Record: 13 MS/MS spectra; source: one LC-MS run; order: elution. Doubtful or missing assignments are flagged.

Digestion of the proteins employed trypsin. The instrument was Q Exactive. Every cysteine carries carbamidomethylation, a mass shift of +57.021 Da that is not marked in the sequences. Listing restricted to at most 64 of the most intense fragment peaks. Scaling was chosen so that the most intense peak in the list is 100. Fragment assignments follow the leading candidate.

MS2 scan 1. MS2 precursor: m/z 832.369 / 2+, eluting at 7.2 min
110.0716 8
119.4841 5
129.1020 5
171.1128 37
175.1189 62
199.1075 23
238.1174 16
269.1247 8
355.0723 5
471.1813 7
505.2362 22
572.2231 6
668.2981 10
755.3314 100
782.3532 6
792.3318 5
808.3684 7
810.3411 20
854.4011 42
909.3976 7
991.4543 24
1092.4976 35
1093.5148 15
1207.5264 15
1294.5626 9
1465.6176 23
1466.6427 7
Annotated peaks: 175.1189 (y1+); 505.2362 (y4+); 668.2981 (y5+); 755.3314 (y6+); 854.4011 (y7+); 991.4543 (y8+); 1092.4976 (y9+); 1207.5264 (y10+); 269.1247 (internal-PGN); 110.0716 (Imm-H)
Peptide: APGNN[+0.9840]DTHVSYSQDR at M+2 [outside chance] / APGNNDTHVSYSQDR at M+3 [outside chance] / APGN[+0.9840]NDTHVSYSQDR at M+2 [outside chance]
Either deamidation, or the instrument picked a heavier isotope.

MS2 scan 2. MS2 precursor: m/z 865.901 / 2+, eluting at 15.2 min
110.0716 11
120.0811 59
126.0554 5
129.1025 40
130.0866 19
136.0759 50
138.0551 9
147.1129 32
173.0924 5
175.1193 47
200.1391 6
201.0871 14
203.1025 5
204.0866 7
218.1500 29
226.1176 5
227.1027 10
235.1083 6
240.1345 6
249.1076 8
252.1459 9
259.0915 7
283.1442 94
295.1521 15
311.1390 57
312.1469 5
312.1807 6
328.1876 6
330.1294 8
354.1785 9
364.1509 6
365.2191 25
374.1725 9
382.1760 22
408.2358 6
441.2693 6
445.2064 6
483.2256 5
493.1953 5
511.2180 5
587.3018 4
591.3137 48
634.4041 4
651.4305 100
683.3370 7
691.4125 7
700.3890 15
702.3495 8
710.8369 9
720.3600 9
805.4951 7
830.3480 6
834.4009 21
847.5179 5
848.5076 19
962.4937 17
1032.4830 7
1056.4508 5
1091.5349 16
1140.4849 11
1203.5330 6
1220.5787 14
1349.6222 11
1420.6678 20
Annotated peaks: none made
Peptide: no reliable match

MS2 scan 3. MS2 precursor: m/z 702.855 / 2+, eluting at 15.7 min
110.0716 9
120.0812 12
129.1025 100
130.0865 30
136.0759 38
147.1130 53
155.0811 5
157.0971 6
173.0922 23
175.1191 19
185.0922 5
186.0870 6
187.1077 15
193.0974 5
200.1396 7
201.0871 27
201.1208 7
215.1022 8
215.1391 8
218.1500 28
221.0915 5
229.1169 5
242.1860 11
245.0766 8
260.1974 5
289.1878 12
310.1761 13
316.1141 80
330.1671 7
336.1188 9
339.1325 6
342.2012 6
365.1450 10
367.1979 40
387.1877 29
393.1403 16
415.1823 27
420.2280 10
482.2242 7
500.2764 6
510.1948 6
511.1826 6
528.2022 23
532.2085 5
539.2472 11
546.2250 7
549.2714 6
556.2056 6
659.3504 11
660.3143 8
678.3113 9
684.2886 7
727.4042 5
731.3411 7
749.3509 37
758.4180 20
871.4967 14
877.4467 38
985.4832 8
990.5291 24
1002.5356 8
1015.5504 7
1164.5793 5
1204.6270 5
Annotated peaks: 175.1191 (y1+); 659.3504 (y6+); 758.4180 (y7+); 871.4967 (y8+); 1002.5356 (y9+); 186.0870 (b2+)
Peptide: ANDTMIVTNTPAR at M+1 [favoured]

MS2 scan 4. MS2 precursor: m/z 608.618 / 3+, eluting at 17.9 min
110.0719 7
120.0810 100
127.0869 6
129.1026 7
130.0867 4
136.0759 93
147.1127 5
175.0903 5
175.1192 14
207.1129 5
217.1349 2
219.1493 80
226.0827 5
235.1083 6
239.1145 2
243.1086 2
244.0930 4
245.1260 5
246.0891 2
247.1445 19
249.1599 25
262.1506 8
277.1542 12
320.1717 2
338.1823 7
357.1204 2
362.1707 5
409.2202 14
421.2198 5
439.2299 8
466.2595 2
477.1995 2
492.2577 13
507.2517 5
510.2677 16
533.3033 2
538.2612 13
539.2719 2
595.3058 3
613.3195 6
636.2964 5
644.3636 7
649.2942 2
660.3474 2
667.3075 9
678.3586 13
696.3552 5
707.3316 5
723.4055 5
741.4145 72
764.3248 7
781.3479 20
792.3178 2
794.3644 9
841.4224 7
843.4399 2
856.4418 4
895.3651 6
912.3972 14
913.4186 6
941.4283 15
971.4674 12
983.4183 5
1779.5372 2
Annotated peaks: none made
Peptide: unknown

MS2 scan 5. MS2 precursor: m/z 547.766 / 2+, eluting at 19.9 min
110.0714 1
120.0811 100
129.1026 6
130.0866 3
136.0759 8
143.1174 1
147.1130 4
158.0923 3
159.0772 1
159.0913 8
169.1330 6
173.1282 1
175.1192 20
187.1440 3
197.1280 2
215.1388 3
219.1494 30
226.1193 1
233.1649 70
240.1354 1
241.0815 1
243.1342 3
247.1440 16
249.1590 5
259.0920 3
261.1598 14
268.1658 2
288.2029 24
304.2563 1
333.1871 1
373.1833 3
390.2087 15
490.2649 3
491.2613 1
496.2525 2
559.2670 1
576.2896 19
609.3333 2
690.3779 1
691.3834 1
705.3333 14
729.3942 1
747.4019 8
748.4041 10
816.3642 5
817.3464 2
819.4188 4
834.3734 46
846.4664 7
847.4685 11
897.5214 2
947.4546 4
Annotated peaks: none made
Peptide: no peptide assigned

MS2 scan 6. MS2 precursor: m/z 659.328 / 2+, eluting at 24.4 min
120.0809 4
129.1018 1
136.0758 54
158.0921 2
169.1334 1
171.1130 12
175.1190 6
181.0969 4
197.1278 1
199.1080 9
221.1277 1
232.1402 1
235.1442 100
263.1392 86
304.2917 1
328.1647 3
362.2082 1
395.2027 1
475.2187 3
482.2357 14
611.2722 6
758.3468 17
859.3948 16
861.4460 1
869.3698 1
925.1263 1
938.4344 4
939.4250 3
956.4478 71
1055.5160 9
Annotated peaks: none made
Peptide: not identified

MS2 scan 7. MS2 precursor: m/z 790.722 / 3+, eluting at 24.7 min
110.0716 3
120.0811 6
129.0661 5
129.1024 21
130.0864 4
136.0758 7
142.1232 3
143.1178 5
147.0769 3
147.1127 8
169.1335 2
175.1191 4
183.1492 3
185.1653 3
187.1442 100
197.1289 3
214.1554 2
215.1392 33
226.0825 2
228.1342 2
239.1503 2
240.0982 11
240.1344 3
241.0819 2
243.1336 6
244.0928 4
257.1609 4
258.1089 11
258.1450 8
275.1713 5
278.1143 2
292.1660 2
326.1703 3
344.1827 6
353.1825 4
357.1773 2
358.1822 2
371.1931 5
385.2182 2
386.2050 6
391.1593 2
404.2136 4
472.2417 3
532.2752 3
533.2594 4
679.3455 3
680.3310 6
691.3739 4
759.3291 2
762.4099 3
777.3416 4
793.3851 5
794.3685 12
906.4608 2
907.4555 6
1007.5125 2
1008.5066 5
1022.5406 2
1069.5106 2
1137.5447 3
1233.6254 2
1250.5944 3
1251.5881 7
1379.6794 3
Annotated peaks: 147.1127 (y1+); 275.1713 (y2+); 404.2136 (y3+); 533.2594 (y4+); 680.3310 (y5+); 794.3685 (y6+); 907.4555 (y7+); 1008.5066 (y8+); 1137.5447 (y9+); 1251.5881 (y10+); 1379.6794 (y11+); 215.1392 (b2+); 344.1827 (b3+); 472.2417 (b4+); 1233.6254 (b10+); 129.1024 (y1-H2O+); 130.0864 (y1-NH3+); 257.1609 (y2-H2O+); 258.1450 (y2-NH3+); 386.2050 (y3-H2O+); 777.3416 (y6-NH3+); 1069.5106 (y17-H2O++); 197.1289 (b2-H2O+); 326.1703 (b3-H2O+); 187.1442 (a2+); 226.0825 (internal-EN-H2O); 228.1342 (internal-IN); 240.0982 (internal-EQ-H2O); 243.1336 (internal-LE); 244.0928 (internal-EN); 258.1089 (internal-EQ); 278.1143 (internal-NY); 292.1660 (internal-YK); 353.1825 (internal-LEQ-H2O); 357.1773 (internal-LEN); 371.1931 (internal-LEQ); 391.1593 (internal-NFE); 120.0811 (Imm-F); 136.0758 (Imm-Y)
Peptide: TLEQLENYKNETINFEQ[+0.9840]QK [probable]

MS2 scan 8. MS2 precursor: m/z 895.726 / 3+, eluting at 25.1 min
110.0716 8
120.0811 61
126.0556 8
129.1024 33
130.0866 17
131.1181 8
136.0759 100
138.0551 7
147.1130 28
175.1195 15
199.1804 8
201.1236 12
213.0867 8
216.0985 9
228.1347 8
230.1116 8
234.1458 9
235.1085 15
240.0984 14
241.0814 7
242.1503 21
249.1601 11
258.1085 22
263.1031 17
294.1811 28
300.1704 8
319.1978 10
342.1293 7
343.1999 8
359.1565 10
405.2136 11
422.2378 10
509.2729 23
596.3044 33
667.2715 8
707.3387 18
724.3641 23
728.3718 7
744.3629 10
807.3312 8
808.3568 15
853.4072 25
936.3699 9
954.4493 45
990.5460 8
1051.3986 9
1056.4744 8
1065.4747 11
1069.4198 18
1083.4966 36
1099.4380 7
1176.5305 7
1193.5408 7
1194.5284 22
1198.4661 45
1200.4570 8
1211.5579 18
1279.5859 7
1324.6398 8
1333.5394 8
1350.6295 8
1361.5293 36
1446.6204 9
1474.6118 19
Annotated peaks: none made
Peptide: not identified

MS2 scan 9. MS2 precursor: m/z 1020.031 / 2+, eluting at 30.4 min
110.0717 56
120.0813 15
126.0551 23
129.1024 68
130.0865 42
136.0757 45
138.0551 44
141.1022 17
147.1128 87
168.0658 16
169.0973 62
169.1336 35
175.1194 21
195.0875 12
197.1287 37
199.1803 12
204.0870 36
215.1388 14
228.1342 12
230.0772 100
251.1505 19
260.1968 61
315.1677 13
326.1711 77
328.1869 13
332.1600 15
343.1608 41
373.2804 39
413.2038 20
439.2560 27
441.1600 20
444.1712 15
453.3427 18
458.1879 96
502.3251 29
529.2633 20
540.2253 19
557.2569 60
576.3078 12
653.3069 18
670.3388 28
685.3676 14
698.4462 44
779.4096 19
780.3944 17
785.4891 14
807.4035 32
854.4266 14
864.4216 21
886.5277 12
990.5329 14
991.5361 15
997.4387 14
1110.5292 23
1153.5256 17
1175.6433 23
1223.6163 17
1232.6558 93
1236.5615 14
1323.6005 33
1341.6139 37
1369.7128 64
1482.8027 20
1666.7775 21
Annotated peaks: none made
Peptide: unknown

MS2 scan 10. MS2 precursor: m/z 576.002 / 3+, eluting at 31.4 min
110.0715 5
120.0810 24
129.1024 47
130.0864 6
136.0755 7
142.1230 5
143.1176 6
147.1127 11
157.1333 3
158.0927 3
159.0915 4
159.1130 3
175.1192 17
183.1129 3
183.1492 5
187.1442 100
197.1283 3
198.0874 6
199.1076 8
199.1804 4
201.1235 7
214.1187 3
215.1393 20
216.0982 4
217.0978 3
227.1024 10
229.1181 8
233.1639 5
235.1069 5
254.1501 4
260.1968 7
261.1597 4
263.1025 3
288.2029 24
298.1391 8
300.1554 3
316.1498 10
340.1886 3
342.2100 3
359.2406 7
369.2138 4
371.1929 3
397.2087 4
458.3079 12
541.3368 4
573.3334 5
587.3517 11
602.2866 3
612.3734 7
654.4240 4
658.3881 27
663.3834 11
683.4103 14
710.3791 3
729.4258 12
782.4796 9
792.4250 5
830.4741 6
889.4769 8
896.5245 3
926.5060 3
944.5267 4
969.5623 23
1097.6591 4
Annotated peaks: none made
Peptide: not identified

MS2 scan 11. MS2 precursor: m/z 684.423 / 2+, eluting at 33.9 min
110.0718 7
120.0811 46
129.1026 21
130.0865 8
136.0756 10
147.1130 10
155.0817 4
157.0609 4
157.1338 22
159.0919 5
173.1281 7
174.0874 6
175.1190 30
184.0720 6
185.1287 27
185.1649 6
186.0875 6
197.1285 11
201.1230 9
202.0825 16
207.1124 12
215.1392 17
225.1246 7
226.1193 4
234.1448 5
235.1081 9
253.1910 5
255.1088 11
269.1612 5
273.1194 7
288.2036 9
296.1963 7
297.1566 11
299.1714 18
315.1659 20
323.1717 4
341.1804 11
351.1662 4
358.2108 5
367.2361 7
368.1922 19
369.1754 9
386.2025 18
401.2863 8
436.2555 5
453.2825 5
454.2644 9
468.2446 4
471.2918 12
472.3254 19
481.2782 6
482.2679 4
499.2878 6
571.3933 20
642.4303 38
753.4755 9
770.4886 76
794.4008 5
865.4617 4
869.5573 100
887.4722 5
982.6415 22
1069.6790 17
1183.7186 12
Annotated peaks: none made
Peptide: no confident match

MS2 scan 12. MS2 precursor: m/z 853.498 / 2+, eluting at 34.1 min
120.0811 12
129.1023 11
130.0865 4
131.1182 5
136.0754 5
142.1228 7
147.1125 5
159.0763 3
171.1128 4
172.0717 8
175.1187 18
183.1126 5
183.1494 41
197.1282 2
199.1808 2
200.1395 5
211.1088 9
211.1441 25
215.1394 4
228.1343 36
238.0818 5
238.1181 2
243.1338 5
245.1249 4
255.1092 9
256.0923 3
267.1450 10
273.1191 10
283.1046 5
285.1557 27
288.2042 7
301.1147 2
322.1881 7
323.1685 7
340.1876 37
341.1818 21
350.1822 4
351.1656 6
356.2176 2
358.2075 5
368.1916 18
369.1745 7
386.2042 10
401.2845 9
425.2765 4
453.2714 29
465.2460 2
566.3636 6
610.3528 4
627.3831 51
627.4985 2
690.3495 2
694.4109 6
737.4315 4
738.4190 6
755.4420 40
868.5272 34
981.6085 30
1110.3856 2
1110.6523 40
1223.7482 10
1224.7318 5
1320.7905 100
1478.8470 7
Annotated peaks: none made
Peptide: no reliable match

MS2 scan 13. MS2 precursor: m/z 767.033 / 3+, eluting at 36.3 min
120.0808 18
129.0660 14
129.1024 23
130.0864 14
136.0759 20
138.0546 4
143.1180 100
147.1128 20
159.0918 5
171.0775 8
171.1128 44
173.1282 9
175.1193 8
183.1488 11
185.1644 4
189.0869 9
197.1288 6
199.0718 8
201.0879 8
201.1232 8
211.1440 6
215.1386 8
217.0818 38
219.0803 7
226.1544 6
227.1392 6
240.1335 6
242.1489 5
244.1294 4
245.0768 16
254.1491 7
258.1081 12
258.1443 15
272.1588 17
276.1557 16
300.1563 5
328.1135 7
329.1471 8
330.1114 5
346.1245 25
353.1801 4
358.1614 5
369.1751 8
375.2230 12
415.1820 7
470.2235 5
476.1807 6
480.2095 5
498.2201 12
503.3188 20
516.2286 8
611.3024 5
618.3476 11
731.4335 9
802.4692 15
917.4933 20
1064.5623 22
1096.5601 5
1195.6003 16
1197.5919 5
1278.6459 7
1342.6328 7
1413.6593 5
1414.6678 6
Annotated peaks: none made
Peptide: none found